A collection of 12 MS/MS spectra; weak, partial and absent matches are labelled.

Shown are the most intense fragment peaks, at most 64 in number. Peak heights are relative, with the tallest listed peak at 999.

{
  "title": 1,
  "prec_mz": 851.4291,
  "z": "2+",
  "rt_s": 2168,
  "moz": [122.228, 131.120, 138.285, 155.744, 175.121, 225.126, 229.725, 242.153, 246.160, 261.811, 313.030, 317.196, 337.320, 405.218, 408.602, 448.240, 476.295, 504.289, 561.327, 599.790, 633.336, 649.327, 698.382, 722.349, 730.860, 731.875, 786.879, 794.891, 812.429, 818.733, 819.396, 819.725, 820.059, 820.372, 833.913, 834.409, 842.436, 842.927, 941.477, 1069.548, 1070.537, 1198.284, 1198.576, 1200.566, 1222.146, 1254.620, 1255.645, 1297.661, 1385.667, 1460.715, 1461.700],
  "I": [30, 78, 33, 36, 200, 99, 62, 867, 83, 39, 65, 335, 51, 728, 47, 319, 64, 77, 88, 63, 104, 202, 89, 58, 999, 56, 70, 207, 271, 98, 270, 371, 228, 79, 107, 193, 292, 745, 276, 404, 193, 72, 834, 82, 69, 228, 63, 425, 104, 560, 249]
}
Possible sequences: {"LQYVEQENHLMAAR": "99%"}
Modifications: none; Formula: C73H116N22O23S; Backbone bonds with an ion: 13 of 13; Organism: Homo sapiens
Fragment annotation: 175.121 y1; 225.126 b2-NH3; 242.153 b2; 246.160 y2; 317.196 y3; 405.218 b3; 448.240 y4; 476.295 a4; 504.289 b4; 561.327 y5; 599.790 y10++; 633.336 b5; 649.327 y11++; 698.382 y6; 722.349 y12-NH3++; 730.860 y12++; 794.891 y13++; 812.429 y7; 842.436 prec-H2O++; 842.927 prec-NH3++; 941.477 y8; 1198.576 y10; 1254.620 b10; 1297.661 y11; 1385.667 b11; 1460.715 y12

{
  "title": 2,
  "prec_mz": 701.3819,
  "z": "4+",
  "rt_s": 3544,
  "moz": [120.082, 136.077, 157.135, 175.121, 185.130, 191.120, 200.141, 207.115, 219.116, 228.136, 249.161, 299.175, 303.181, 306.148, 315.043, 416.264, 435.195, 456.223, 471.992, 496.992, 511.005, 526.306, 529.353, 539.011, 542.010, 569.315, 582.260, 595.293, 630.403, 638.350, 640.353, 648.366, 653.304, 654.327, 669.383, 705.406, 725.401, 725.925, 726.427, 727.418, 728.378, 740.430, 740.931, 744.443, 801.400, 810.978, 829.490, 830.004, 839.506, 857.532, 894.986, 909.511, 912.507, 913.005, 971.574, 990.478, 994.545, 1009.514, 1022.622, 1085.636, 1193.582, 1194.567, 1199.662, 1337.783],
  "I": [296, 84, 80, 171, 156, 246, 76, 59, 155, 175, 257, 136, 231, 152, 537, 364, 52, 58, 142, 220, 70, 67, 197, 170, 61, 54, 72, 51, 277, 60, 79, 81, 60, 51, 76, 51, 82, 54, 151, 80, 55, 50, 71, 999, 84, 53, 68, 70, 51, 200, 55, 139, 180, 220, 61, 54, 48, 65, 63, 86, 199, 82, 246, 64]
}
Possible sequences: {"AFSFEAQGGLANIAILNNNLNTLIQR": "99%"}
Modifications: none; Formula: C124H200N36O38; Backbone bonds with an ion: 14 of 25; Organism: Homo sapiens
Fragment annotation: 120.082 Imm-F; 157.135 int. LA-CO; 175.121 y1; 185.130 int. LA; 191.120 a2; 200.141 int. NI-CO; 219.116 b2; 228.136 int. NI; 299.175 int. LAN; 303.181 y2; 306.148 b3; 416.264 y3; 435.195 int. SFEA; 456.223 int. LNNN; 529.353 y4; 582.260 b5; 630.403 y5; 648.366 y11-NH3++; 653.304 b6; 726.427 y6-H2O; 727.418 y6-NH3; 740.430 y13-NH3++; 740.931 y13-NH3++ M+1; 744.443 y6; 857.532 y7; 971.574 y8; 990.478 b10-H2O; 1193.582 b12; 1199.662 y10

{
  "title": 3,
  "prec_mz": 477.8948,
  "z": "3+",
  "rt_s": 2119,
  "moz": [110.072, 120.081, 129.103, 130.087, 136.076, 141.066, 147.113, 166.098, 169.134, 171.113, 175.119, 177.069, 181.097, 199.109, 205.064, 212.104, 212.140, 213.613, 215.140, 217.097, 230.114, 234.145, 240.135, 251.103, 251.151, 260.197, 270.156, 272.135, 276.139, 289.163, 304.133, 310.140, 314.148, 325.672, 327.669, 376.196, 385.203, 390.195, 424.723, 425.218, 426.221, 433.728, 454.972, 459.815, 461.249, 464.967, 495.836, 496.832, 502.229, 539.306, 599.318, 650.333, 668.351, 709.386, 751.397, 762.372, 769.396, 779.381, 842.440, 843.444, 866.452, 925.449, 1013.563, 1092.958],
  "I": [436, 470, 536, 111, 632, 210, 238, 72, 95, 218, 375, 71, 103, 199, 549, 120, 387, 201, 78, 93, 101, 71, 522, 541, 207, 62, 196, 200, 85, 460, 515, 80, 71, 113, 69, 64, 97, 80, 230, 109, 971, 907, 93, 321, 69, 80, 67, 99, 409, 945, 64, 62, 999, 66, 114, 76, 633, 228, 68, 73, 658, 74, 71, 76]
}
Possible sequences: {"M(ox)GVFDPTEIHNR": "99%"}
Modifications: oxidation on M1; Formula: C61H94N18O20S; Backbone bonds with an ion: 9 of 11; Organism: Homo sapiens
Fragment annotation: 110.072 Imm-H; 120.081 Imm-F; 141.066 b2-CH4SO; 171.113 int. PT-CO; 175.119 y1; 177.069 a2; 181.097 int. PT-H2O; 199.109 int. PT; 205.064 b2; 213.613 y3++; 240.135 b3-CH4SO; 251.151 int. IH; 270.156 y4++; 272.135 y2-NH3; 276.139 a3; 289.163 y2; 304.133 b3; 325.672 y5-H2O++; 376.196 y6-H2O++; 385.203 y6++; 424.723 y7-H2O++; 425.218 y7-NH3++; 426.221 y3; 433.728 y7++; 502.229 b5-CH4SO; 539.306 y4; 650.333 y5-H2O; 668.351 y5; 769.396 y6; 866.452 y7

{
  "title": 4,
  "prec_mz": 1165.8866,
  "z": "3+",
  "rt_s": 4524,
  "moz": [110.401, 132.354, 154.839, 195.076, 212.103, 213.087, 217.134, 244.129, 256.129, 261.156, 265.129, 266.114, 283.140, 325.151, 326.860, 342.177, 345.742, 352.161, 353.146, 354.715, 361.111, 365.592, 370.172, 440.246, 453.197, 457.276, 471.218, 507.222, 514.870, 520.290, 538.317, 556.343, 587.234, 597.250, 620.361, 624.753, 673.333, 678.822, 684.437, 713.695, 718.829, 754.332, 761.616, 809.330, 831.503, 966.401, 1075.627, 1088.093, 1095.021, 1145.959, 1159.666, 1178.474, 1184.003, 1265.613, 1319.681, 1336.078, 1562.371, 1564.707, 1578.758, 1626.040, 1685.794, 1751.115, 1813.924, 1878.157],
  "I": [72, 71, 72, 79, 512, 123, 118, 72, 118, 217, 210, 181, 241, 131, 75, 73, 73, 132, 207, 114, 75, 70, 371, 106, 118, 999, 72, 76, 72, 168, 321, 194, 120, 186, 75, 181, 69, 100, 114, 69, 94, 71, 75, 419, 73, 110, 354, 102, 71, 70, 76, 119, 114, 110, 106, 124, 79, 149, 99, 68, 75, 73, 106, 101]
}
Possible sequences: {"NPASPPEEGSPDPDSTGALVEEEDPFFKVPVNK": "90%"}
Modifications: none; Formula: C154H231N37O56; Backbone bonds with an ion: 12 of 32; Organism: Homo sapiens
Fragment annotation: 195.076 b2-NH3; 212.103 b2; 213.087 int. PD; 244.129 y2-NH3; 256.129 int. PAS; 261.156 y2; 265.129 b3-H2O; 266.114 b3-NH3; 283.140 b3; 342.177 a4; 352.161 b4-H2O; 353.146 b4-NH3; 370.172 b4; 440.246 y4-NH3; 453.197 int. PPEE; 457.276 y4; 507.222 int. DPFF; 520.290 int. PFFK; 538.317 y9++; 556.343 y5; 597.250 int. PPEEGS; 684.437 y6; 831.503 y7; 966.401 b10; 1075.627 y9; 1178.474 b12; 1265.613 y23++; 1319.681 y11

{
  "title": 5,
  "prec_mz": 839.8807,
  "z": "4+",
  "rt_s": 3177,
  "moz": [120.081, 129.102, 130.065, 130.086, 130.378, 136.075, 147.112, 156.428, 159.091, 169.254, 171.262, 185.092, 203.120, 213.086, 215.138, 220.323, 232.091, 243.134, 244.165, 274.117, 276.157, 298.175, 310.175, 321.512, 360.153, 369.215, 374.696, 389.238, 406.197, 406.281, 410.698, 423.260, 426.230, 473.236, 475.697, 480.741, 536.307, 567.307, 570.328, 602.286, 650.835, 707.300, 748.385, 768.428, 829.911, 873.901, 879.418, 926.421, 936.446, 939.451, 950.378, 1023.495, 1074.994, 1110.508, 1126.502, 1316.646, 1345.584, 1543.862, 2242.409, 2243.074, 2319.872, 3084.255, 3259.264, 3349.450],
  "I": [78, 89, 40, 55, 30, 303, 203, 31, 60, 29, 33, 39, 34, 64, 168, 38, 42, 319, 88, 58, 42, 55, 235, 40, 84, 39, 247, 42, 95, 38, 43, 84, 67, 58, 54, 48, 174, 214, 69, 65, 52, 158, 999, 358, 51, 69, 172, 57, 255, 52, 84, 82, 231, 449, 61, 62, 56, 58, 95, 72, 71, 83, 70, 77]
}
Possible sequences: {"YSDNPQTVFPRYC(cam)VSWM(ox)VSSGMPDFLEK": "90%"}
Modifications: carbamidomethylation on C13 and oxidation on M17; Formula: C150H218N36O46S3; Backbone bonds with an ion: 8 of 27; Organism: Homo sapiens
Fragment annotation: 120.081 Imm-F; 129.102 y1-H2O; 130.086 y1-NH3; 136.075 Imm-Y; 147.112 y1; 159.091 Imm-W; 185.092 int. PD-CO; 213.086 int. PD; 215.138 int. LE-CO; 232.091 int. SSG; 243.134 int. LE; 274.117 int. SW; 276.157 y2; 360.153 int. PDF; 374.696 y6++; 389.238 y3; 426.230 int. PQTV; 473.236 int. PDFL; 536.307 y4; 748.385 y6; 879.418 y7; 936.446 y8; 1110.508 y10

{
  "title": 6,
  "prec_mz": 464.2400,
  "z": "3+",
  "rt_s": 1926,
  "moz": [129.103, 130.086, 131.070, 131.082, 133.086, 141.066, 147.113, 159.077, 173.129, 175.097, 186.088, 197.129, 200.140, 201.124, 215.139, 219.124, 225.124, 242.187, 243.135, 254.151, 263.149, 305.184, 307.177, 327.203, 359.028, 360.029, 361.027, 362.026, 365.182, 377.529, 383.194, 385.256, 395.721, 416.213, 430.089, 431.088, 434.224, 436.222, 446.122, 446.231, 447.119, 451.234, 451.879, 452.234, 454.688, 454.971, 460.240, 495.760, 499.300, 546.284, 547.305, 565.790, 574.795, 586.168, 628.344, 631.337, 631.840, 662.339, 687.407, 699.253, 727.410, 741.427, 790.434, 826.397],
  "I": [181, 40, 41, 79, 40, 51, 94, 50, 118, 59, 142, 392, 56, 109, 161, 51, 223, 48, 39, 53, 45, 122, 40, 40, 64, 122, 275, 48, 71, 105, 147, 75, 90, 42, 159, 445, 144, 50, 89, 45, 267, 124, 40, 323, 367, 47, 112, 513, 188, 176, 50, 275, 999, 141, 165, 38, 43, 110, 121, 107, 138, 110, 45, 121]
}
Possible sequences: {"ELGTAEKDLESAK": "99%"}
Modifications: none; Formula: C58H99N15O24; Backbone bonds with an ion: 11 of 12; Organism: Homo sapiens
Fragment annotation: 129.103 y1-H2O; 130.086 y1-NH3; 131.082 int. GT-CO; 141.066 int. GT-H2O; 147.113 y1; 159.077 int. GT; 200.140 y2-H2O; 201.124 y2-NH3; 215.139 a2; 225.124 b2-H2O; 243.135 b2; 305.184 y3; 383.194 b4-H2O; 395.721 y7++; 416.213 y4-H2O; 434.224 y4; 451.234 y8-H2O++; 460.240 y8++; 495.760 y9++; 546.284 y10++; 547.305 y5; 565.790 y11-H2O++; 574.795 y11++; 631.337 y12++; 631.840 y12++ M+1; 662.339 y6; 790.434 y7; 826.397 b8-H2O

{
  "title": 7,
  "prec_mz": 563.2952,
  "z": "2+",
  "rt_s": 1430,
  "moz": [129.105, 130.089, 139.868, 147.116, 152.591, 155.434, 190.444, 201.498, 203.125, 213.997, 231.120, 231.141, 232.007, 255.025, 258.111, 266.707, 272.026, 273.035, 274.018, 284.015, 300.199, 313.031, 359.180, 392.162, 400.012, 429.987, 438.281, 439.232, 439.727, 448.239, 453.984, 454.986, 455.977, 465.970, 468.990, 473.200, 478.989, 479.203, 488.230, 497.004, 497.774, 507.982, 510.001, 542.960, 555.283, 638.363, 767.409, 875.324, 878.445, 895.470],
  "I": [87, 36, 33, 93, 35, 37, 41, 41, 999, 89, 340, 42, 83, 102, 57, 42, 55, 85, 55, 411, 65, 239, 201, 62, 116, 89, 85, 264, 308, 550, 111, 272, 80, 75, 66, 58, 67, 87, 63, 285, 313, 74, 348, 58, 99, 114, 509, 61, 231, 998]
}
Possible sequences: {"TEQQ(deam)QLIHK": "20%", "TEQQQ(deam)LIHK": "20%", "TEQ(deam)QQLIHK": "5%"}
Localization is not certain.
Fragment annotation for the leading candidate: 147.116 y1

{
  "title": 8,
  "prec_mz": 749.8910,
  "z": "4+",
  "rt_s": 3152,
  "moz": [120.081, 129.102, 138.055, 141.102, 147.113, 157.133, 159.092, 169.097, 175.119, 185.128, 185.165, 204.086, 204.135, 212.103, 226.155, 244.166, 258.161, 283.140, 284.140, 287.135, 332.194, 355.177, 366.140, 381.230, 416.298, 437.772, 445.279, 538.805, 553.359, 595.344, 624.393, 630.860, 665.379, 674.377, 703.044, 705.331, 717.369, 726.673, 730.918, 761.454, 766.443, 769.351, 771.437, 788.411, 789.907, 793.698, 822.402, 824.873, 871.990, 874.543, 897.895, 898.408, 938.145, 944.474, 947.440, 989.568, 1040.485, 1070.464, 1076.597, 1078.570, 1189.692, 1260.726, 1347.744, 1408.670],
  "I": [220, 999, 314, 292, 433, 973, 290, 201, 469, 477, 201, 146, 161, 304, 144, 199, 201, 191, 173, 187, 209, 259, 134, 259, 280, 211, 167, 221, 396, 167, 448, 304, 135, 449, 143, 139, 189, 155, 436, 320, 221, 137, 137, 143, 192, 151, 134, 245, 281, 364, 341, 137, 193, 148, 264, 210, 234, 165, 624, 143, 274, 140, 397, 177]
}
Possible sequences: {"ALTNAVAHVDDM(ox)PNALSALSDLHAHKLR": "99%"}
Modifications: oxidation on M12; Formula: C128H210N40O41S; Backbone bonds with an ion: 15 of 27; Organism: Homo sapiens
Fragment annotation: 157.133 a2; 175.119 y1; 185.128 b2; 212.103 int. PN; 283.140 int. PNA; 287.135 int. TNA; 381.230 y6++; 416.298 y3; 437.772 y7++; 538.805 y9++; 553.359 y4; 595.344 y10++; 624.393 y5; 630.860 y11++; 665.379 y12-H2O++; 674.377 y12++; 730.918 y13++; 761.454 y6; 766.443 y14++; 871.990 y16++; 874.543 y7; 938.145 y26+++; 989.568 y8; 1076.597 y9; 1189.692 y10; 1260.726 y11; 1347.744 y12

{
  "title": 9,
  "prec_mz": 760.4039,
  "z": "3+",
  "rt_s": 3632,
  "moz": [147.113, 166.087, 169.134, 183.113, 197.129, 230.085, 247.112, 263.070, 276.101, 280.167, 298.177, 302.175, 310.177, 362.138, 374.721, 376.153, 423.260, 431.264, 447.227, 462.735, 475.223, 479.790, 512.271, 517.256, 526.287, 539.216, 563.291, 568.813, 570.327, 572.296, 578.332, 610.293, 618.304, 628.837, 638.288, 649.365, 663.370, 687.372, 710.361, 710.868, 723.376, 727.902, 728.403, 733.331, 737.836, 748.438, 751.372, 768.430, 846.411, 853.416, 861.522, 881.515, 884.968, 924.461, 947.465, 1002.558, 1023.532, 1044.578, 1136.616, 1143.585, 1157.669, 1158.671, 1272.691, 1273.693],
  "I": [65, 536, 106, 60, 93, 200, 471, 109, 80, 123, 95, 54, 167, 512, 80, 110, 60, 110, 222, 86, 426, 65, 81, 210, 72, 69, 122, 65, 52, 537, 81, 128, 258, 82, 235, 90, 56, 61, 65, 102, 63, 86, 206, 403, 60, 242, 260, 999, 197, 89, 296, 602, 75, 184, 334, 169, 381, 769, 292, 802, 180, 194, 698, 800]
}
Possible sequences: {"SGMPPGAAAIAVLPVTLDTPMNR": "90%"}
Modifications: none; Formula: C99H167N27O30S2; Backbone bonds with an ion: 9 of 22; Organism: Homo sapiens
Fragment annotation: 276.101 b3; 280.167 int. PVT-H2O; 298.177 int. PVT; 517.256 y4; 526.287 int. PVTLD; 563.291 y10-H2O++; 572.296 y10++; 618.304 y5; 628.837 y11++; 733.331 y6; 846.411 y7; 924.461 b11; 947.465 y8; 1002.558 y20++; 1023.532 b12; 1136.616 b13; 1143.585 y10

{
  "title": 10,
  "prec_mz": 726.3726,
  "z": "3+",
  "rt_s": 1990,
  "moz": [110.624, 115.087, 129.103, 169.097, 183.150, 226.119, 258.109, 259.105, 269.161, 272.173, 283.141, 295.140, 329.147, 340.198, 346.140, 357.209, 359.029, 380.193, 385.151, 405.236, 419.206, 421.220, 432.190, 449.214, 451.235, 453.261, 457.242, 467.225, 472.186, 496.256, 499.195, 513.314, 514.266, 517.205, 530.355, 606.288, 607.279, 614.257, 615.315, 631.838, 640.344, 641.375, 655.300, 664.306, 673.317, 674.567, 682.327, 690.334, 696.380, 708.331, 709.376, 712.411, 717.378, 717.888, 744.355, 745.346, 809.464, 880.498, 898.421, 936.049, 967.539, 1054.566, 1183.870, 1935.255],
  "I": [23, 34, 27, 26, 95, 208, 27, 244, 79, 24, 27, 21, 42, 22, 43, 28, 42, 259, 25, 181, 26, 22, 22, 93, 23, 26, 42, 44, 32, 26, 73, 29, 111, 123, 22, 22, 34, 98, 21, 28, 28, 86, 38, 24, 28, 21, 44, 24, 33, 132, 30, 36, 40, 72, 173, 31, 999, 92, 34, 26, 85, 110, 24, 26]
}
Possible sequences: {"ETGKGEAAPGPQSSAPAQRPQL": "99%"}
Modifications: none; Formula: C91H149N29O33; Backbone bonds with an ion: 10 of 21; Organism: Homo sapiens
Fragment annotation: 169.097 int. AP; 226.119 int. PQ; 258.109 int. GEA; 283.141 int. GPQ; 329.147 int. GEAA; 380.193 int. PGPQ; 405.236 y7++; 453.261 int. PAQR; 467.225 int. PGPQS; 513.314 y4; 640.344 y12++; 641.375 y5; 655.300 b7-H2O; 673.317 b7; 712.411 y6; 717.378 y14++; 744.355 b8; 809.464 y7; 880.498 y8; 898.421 b10; 967.539 y9; 1054.566 y10

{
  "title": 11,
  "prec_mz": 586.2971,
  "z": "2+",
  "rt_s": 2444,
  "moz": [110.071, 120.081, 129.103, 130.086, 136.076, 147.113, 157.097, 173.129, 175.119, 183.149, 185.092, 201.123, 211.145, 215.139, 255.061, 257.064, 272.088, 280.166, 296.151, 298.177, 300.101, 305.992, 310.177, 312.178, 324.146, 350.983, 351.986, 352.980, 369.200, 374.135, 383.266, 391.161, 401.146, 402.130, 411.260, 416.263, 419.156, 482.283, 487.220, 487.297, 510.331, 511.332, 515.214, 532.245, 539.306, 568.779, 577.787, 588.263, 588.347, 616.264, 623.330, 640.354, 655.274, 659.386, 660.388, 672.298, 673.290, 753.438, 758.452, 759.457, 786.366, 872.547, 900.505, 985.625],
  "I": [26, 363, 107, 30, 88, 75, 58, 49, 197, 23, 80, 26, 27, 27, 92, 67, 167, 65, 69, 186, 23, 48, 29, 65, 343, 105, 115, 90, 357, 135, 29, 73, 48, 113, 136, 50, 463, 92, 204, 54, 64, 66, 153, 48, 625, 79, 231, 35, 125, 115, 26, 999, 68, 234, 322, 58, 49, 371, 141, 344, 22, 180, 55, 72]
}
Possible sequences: {"(carb)-GGNFLTGLGHR": "90%"}
Modifications: carbamylation on the N-terminus; Formula: C50H78N18O15; Backbone bonds with an ion: 8 of 10; Organism: Homo sapiens
Fragment annotation: 110.071 Imm-H; 120.081 Imm-F; 175.119 y1; 215.139 int. LT; 312.178 y2; 369.200 y3; 482.283 y4; 539.306 y5; 577.787 prec-NH3++; 623.330 y6-NH3; 640.354 y6; 673.290 b7-NH3; 753.438 y7; 900.505 y8

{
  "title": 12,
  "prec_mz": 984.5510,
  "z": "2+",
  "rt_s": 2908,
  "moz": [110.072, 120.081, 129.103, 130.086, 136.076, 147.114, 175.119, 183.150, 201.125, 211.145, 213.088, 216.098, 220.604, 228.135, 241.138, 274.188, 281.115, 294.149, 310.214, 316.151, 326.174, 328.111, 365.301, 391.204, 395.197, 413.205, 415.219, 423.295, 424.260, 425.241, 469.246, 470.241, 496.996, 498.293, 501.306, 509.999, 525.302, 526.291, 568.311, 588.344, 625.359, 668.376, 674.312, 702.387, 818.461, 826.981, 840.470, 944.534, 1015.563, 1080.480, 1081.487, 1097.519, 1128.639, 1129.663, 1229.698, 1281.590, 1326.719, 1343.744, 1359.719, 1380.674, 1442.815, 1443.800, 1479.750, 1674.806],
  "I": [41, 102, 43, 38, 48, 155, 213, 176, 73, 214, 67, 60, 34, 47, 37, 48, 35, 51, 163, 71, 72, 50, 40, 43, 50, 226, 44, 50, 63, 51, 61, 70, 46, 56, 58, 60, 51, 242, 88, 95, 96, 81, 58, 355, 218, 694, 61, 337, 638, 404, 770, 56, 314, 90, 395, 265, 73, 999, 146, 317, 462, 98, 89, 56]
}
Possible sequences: {"LSDPIVNTLAKN(deam)SNLVRL": "50%", "LSDPIVNTLAKNSN(deam)LVRL": "40%"}
Localization is not certain.
Organism: Homo sapiens
Fragment annotation for the leading candidate: 201.125 b2; 316.151 b3; 395.197 b4-H2O; 413.205 b4; 498.293 a5; 525.302 int. PIVNT; 526.291 b5; 568.311 b11-NH3++; 625.359 b6; 818.461 y15-NH3++; 826.981 y15++; 944.534 y8; 1229.698 y11; 1326.719 y12-NH3; 1343.744 y12; 1442.815 y13

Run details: The specimen is from Homo sapiens. Ion dissociation was performed by HCD.